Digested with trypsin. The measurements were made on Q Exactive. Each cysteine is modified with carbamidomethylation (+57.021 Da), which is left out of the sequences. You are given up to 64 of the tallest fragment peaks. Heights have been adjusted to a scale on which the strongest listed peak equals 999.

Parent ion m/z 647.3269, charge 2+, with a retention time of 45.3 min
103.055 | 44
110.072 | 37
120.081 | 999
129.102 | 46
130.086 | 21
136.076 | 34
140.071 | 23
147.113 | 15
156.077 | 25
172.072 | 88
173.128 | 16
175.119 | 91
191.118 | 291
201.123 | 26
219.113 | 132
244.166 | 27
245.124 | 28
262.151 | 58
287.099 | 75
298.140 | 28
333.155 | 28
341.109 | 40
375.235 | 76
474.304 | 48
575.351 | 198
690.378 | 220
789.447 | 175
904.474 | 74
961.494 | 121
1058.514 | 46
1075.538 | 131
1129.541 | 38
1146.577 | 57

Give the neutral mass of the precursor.
1292.639 Da, which is the difference m/z − 1.00728 multiplied by 2.

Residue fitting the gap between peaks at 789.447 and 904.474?
For a gap of 115.027, the match is aspartate (D), with residue mass 115.027.

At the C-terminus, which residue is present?
That is arginine (R).

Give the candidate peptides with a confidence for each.
FANGDVDTVLSR
Posterior probability: 99%

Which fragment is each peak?
F immonium = 120.081, int. NG = 172.072, int. TV-CO = 173.128, y(1) = 175.119, a(2) = 191.118, int. TV = 201.123, b(2) = 219.113, y(2)-NH3 = 245.124, y(2) = 262.151, int. NGD = 287.099, b(3) = 333.155, y(3) = 375.235, y(4) = 474.304, y(5) = 575.351, y(6) = 690.378, y(7) = 789.447, y(8) = 904.474, y(9) = 961.494, y(10)-NH3 = 1058.514, y(10) = 1075.538, y(11)-NH3 = 1129.541, y(11) = 1146.577

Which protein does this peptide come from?
10-formyltetrahydrofolate dehydrogenase (ALDH1L1, H9H007), residues 827 to 838.

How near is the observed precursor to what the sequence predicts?
By calculation the m/z is 647.3253, which means an error of +2.4 ppm.

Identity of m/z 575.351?
The annotation at m/z 575.351 is y(5), which stands for the last 5 residues (TVLSR), charge 1+.